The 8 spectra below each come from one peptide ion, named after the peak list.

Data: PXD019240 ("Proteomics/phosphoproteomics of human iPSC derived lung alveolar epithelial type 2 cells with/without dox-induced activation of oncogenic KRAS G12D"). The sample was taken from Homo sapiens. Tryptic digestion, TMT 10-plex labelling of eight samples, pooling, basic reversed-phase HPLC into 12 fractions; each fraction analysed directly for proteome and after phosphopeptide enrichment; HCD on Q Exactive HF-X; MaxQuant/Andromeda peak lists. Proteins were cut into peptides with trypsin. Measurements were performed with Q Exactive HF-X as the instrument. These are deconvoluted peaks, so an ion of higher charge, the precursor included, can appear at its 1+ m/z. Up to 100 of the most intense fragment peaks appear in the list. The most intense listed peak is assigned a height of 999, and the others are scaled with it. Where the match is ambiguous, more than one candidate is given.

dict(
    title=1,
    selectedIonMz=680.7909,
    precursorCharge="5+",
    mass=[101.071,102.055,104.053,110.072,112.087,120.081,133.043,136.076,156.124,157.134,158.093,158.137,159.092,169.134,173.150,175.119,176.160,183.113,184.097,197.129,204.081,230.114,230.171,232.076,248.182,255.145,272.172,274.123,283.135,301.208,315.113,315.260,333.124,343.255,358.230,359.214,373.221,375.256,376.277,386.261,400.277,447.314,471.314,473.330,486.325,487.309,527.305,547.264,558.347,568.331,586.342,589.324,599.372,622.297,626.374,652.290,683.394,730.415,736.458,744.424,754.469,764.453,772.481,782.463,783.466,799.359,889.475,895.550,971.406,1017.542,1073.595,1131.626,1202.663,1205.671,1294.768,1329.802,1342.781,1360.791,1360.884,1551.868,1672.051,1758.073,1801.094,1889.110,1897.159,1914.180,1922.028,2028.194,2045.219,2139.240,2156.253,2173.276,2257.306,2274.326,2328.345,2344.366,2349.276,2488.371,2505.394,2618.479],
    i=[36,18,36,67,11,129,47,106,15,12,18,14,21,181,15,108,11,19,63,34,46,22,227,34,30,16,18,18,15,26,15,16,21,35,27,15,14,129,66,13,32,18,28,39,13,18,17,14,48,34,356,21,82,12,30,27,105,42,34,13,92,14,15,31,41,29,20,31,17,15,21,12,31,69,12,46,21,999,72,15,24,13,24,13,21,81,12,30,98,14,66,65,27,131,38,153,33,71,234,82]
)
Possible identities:
1. [TMT6plex]-AGK[Succinyl]PVIC[Carbamidomethyl]ATQMLESMIK[TMT6plex]K[TMT6plex]PRPTR: 90%
Fragment assignments: b3 (586.34); y17 (2505.39); intact tag (230.17); y15 (2274.33); y1 (175.12); b4 (683.39); y13 (2045.22); a5 (754.47); y18 (2618.48); y12 (1914.18); y17-NH3 (2488.37); y14-NH3 (2156.25); y14 (2173.28); a3 (558.35); imm(C(cam)) (133.04); y16-NH3 (2328.35); imm(M) (104.05); imm(Q) (101.07); b3-H2O (568.33); b5 (782.46); b6 (895.55); y5 (626.37); y13-NH3 (2028.19); y15-NH3 (2257.31); b2 (358.23); b1 (301.21); y11 (1801.09); y10 (1672.05); internal C[Carbamidomethyl]AT (333.12); y12-NH3 (1897.16); y1-NH3 (158.09); imm(E) (102.06); internal C[Carbamidomethyl]AT-H2O (315.11); b5-H2O (764.45); y3 (373.22); imm(R-NH3) (112.09)

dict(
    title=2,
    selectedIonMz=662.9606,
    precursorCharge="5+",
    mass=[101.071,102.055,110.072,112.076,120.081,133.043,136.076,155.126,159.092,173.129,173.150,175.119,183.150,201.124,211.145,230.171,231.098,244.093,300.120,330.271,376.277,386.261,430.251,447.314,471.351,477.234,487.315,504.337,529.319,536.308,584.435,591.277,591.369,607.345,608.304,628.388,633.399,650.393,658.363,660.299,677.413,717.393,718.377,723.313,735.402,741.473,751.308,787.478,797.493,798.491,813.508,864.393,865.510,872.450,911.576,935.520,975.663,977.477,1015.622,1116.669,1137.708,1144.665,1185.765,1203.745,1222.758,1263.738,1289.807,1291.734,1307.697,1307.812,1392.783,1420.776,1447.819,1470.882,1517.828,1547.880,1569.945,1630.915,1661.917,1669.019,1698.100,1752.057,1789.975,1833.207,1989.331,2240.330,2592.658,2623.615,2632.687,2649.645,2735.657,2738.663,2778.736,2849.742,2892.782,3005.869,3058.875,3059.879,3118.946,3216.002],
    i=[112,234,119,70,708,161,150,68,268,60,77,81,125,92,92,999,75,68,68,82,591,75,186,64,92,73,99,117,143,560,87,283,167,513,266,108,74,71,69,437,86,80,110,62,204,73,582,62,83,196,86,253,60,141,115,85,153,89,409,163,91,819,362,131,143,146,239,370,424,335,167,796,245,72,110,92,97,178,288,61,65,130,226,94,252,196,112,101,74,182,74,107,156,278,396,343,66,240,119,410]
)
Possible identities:
1. [TMT6plex]-SC[Carbamidomethyl]NC[Carbamidomethyl]LLLK[TMT6plex]VN[Deamidated]QIGSVTESLQAC[Carbamidomethyl]K[TMT6plex]: 95%
Fragment assignments: intact tag (230.17); y1 (376.28); b4 (751.31); y2 (536.31); y3 (607.35); b10 (1661.92); b3 (591.28); b5 (864.39); b8 (1447.82); imm(E) (102.06); b11 (1789.98); y4 (735.40); imm(C(cam)) (133.04); imm(Q) (101.07); y4-NH3 (718.38); b6 (977.48); internal LLK[TMT6plex] (584.44); y6 (935.52); y4-H2O (717.39); b2 (477.23); a4 (723.31)

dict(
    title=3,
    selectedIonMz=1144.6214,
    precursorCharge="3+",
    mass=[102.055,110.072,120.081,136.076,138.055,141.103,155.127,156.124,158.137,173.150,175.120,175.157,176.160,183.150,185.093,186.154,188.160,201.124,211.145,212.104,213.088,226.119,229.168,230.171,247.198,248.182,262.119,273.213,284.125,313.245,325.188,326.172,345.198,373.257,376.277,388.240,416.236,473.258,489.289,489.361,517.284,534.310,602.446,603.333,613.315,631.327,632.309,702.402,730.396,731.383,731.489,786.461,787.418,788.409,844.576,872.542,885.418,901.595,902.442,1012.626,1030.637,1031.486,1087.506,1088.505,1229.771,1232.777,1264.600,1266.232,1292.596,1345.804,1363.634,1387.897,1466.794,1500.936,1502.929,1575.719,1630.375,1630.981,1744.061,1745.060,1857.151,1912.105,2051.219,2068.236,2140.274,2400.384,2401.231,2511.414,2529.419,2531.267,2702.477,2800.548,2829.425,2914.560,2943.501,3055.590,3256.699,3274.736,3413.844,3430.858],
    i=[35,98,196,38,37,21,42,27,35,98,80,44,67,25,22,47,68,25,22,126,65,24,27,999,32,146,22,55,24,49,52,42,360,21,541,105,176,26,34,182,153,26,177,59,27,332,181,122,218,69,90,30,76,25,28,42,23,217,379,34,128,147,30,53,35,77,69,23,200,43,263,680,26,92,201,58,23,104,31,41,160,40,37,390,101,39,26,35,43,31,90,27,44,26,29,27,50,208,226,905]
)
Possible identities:
1. [TMT6plex]-DATNVGDEGGFAPN[Deamidated]ILENK[TMT6plex]EGLELLK[TMT6plex]: 98%
Fragment assignments: intact tag (230.17); y8 (1387.90); y1 (376.28); b7 (902.44); b1 (345.20); b4 (631.33); b12 (1363.63); b5 (730.40); y6 (901.60); b11 (1292.60); imm(F) (120.08); y2 (489.36); y3 (602.45); b2 (416.24); y12 (1857.15); b3 (517.28); b8 (1031.49); y7 (1030.64); a5 (702.40); a2 (388.24); y10 (1630.98); y15 (2140.27); y21 (2702.48); y4 (731.49); b6 (787.42); a11 (1264.60); internal PN[Deamidated] (213.09); a4 (603.33); b14 (1575.72); b9 (1088.51); y11²⁺ (872.54); internal PN[Deamidated]I (326.17); y11+i (1745.06); y14-H2O (2051.22); imm(E) (102.06); y7-H2O (1012.63); a3 (489.29); b20 (2531.27); y11 (1744.06); b24 (2943.50); y5 (844.58); b4-H2O (613.32); internal APN[Deamidated] (284.13); b7-NH3 (885.42); internal PN[Deamidated]-CO (185.09); internal GGF (262.12)

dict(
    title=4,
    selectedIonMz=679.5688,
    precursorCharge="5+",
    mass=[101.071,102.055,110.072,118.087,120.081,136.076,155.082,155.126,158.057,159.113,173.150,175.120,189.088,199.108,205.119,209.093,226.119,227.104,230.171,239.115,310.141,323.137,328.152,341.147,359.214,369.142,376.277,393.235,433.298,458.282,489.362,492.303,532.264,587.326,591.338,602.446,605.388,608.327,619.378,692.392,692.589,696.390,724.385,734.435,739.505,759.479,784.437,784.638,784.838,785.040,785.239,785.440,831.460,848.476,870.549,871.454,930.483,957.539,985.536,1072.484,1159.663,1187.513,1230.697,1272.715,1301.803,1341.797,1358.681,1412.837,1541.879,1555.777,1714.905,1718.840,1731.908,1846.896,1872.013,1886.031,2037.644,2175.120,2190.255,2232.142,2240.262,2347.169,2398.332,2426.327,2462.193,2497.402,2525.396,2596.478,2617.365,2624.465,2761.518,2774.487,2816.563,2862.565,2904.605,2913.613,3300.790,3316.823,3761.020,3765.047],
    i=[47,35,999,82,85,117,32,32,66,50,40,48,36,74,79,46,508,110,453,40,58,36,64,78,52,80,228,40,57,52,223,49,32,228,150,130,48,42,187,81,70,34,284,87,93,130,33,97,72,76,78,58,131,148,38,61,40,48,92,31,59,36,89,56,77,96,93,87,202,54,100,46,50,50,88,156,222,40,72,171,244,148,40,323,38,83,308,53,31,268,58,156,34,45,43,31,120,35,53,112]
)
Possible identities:
1. [TMT6plex]-EVEHFLK[TMT6plex]AEPEK[TMT6plex]N[Deamidated]GEVVHTPETSV: 85%
Fragment assignments: imm(H) (110.07); intact tag (230.17); b15 (2426.33); b16 (2525.40); b4 (724.39); b17 (2624.47); b13 (2240.26); b3 (587.33); b9 (1541.88); b7 (1341.80); b8 (1412.84); imm(F) (120.08); a16 (2497.40); y1 (118.09); y2 (205.12); internal TPE (328.15); b5 (871.45); b18 (2761.52); internal TPE-H2O (310.14); a17 (2596.48); b2 (458.28); b1 (359.21); b19 (2862.57); a15 (2398.33); imm(E) (102.06); a4 (696.39); y5 (532.26)

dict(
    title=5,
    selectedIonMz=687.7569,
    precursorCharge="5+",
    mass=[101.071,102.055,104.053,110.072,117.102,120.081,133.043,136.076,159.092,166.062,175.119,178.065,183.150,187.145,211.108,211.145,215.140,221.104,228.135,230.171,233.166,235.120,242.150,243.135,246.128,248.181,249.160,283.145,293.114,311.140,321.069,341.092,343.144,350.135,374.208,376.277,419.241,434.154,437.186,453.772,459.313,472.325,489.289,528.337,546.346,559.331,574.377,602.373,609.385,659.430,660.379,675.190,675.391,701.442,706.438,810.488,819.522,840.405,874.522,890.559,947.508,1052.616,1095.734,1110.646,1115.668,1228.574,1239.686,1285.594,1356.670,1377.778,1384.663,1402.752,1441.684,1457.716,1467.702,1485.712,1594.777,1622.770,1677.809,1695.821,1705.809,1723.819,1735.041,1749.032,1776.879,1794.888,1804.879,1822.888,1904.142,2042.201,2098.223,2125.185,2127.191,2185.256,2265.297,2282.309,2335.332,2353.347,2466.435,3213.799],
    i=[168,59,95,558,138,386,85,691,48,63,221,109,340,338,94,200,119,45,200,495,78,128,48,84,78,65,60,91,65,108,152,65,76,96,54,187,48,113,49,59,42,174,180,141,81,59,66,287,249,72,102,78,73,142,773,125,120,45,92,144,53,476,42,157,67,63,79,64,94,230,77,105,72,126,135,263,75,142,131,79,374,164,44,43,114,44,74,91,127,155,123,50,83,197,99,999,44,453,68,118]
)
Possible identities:
1. [TMT6plex]-TTGIVMDSGDGVTHTVPIYEGYALPHAILR with a sodium ion in place of a proton (+21.982 Da); the site is not settled: 90%
Fragment assignments: y6 (706.44); imm(Y) (136.08); imm(H) (110.07); intact tag (230.17); b15-H2O (1705.81); b4 (602.37); b13 (1485.71); y5 (609.39); y1 (175.12); b3 (489.29); y4 (472.33); b15 (1723.82); y10 (1110.65); y8 (890.56); b5 (701.44); b14 (1622.77); b13-H2O (1467.70); a13 (1457.72); y7 (819.52); y12 (1402.75); internal YEG (350.14); imm(M) (104.05); a12 (1356.67); b16 (1822.89); a15 (1695.82); y11 (1239.69); b12 (1384.66); a14 (1594.78); b16-H2O (1804.88); a4 (574.38); b11 (1285.59); b10 (1228.57); imm(E) (102.06); internal PIY (374.21); b7 (947.51); internal ALPH (419.24); a16 (1794.89)

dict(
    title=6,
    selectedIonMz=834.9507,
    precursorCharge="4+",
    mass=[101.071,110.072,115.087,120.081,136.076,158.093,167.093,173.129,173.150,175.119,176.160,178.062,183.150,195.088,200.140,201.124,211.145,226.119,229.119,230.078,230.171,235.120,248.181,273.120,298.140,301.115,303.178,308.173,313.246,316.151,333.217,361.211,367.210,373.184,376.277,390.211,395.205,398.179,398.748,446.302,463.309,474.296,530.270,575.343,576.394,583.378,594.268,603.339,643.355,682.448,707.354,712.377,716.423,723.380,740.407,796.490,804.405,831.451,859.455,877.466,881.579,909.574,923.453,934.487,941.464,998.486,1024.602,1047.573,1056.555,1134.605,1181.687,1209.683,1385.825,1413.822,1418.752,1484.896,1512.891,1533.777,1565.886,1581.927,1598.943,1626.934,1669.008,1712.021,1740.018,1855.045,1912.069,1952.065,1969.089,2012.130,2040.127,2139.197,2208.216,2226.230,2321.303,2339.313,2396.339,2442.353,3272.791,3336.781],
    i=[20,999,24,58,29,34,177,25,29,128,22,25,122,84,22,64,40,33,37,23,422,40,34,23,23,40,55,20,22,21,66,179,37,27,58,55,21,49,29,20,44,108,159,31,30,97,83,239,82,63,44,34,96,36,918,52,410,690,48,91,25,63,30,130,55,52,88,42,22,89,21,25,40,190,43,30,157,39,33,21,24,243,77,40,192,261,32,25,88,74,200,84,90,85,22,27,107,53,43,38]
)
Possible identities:
1. [TMT6plex]-MLEIDPQK[TMT6plex]VNIN[Deamidated]GGAVSLGHPIGM[Oxidation]SGAR: 95%
Fragment assignments: imm(H) (110.07); y8-CH4SO (740.41); b5 (831.45); intact tag (230.17); y8 (804.41); b12 (1855.05); b10 (1626.93); b3 (603.34); b15 (2040.13); b11 (1740.02); b8 (1413.82); b1 (361.21); internal GH-CO (167.09); y6-CH4SO (530.27); b9 (1512.89); y10-CH4SO (934.49); y1 (175.12); internal PI-CO (183.15); b2 (474.30); b19 (2396.34); internal PQK[TMT6plex] (583.38); b4 (716.42); y9-CH4SO (877.47); b17-H2O (2208.22); y12-CH4SO (1134.61); b14 (1969.09); b17 (2226.23); b16 (2139.20); internal GH (195.09); y6 (594.27); y7-CH4SO (643.36); a15 (2012.13); a1 (333.22); internal SL (201.12); internal PQK[TMT6plex]VNI (909.57); internal PQK[TMT6plex]V (682.45); y4 (390.21); y3 (303.18); y9 (941.46); y23-CH4SO (2442.35); internal PQK[TMT6plex]VN (796.49); y10 (998.49); y7 (707.35); y16-CH4SO (1418.75); y11-CH4SO (1047.57); internal HP (235.12); internal N[Deamidated]GGA (301.12); a8 (1385.83); internal PI (211.15); a11 (1712.02); y17-CH4SO (1533.78); prec (3336.78); internal ID (229.12); y1-NH3 (158.09); internal PQ (226.12); b13 (1912.07); a3 (575.34); a9 (1484.90); y9-H2O (923.45); b18 (2339.31); y4-NH3 (373.18); b14-NH3 (1952.07); internal SL-CO (173.13); a10 (1598.94); internal N[Deamidated]GG (230.08); b18-H2O (2321.30); b7 (1056.56); internal SLGH (395.21); a2 (446.30); imm(Q) (101.07); internal LGH (308.17)

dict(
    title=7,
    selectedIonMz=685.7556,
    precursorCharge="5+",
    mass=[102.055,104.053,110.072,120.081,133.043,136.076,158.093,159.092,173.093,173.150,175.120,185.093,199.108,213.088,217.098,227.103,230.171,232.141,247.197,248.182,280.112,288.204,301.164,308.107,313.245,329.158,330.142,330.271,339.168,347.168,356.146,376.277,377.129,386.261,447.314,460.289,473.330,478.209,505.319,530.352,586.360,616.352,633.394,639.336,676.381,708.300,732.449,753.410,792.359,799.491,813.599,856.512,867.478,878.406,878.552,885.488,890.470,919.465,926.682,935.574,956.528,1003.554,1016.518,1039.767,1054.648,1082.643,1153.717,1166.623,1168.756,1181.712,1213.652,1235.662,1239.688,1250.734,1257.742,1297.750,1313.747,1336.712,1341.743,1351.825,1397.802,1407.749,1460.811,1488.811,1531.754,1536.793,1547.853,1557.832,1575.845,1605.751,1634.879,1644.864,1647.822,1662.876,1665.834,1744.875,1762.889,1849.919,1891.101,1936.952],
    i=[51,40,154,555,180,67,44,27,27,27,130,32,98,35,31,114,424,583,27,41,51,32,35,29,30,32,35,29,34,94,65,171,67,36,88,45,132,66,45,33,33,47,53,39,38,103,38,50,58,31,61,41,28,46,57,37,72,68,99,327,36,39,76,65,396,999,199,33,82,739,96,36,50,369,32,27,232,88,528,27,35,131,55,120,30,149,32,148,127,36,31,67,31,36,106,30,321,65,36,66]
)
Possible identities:
1. [TMT6plex]-SK[TMT6plex]GFGFVC[Carbamidomethyl]FSSPEEATK[TMT6plex]AVTEMN[Deamidated]GR: 99%
Fragment assignments: b6 (1082.64); b7 (1181.71); y2 (232.14); imm(F) (120.08); b8 (1341.74); intact tag (230.17); a6 (1054.65); b5 (935.57); y14 (1762.89); a8 (1313.75); a7 (1153.72); imm(C(cam)) (133.04); y12 (1536.79); b10-H2O (1557.83); y11 (1407.75); y1 (175.12); b10 (1575.85); b9 (1488.81); internal PE (227.10); y13 (1665.83); y6 (708.30); internal PE-CO (199.11); y3 (347.17); y10 (1336.71); b11-H2O (1644.86); y16 (1936.95); y4 (478.21); internal PEE (356.15); y15 (1849.92); b4 (878.55); a9 (1460.81); imm(E) (102.06); internal C[Carbamidomethyl]F-CO (280.11); y8 (878.41); y1-NH3 (158.09); imm(M) (104.05); internal PEEATK[TMT6plex] (885.49); y9 (1235.66); b11 (1662.88); y3-NH3 (330.14); internal ATK[TMT6plex] (530.35); y3-H2O (329.16); internal SP (185.09); a10 (1547.85); a11 (1634.88); y13-H2O (1647.82); y14-H2O (1744.88); internal C[Carbamidomethyl]F (308.11); internal AT (173.09)

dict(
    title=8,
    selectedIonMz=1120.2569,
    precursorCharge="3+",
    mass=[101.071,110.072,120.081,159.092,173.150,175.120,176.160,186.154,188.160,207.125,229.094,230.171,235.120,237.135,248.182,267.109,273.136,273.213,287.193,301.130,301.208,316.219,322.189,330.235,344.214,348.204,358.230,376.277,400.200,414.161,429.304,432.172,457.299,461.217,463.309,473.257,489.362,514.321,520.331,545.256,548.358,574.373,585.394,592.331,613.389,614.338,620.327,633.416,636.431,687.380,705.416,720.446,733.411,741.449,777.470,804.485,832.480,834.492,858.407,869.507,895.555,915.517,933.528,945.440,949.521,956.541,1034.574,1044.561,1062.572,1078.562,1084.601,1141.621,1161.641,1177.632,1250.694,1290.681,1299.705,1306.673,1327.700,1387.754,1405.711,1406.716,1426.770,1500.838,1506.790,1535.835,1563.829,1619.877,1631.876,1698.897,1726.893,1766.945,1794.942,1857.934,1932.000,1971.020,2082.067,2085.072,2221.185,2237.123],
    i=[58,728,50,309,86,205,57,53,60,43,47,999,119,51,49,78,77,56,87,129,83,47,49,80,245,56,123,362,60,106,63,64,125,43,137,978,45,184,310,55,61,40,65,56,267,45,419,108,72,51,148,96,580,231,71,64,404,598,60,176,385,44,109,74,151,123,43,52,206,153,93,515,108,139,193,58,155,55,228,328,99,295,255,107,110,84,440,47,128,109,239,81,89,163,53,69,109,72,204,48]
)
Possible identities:
1. [TMT6plex]-NLGVQQSQGWVHYMIHEPEPHILLFR picked at isotope +1: 99%
Fragment assignments: intact tag (230.17); imm(H) (110.07); b9 (1141.62); b12 (1563.83); y7 (895.56); y11 (1387.75); imm(W) (159.09); b4 (613.39); b11 (1426.77); b1 (344.21); b13 (1726.89); b5 (741.45); b10 (1327.70); y1 (175.12); y10 (1250.69); b3 (514.32); b6 (869.51); b14 (1857.93); a10 (1299.71); y13 (1631.88); b2 (457.30); b7 (956.54); a13 (1698.90); y12 (1500.84); b22²⁺ (1405.71); b8 (1084.60); y14 (1794.94); a12 (1535.84); b15 (1971.02); a4 (585.39); internal HYM (432.17); a2 (429.30); y4 (548.36); internal VHY (400.20); imm(Q) (101.07); internal PHI (348.20); internal HYMI (545.26); y15 (1932.00); internal PEPHIL (687.38); imm(F) (120.08); y2 (322.19); b17 (2237.12); a1 (316.22); internal PEPH (461.22); internal PHILL (574.37)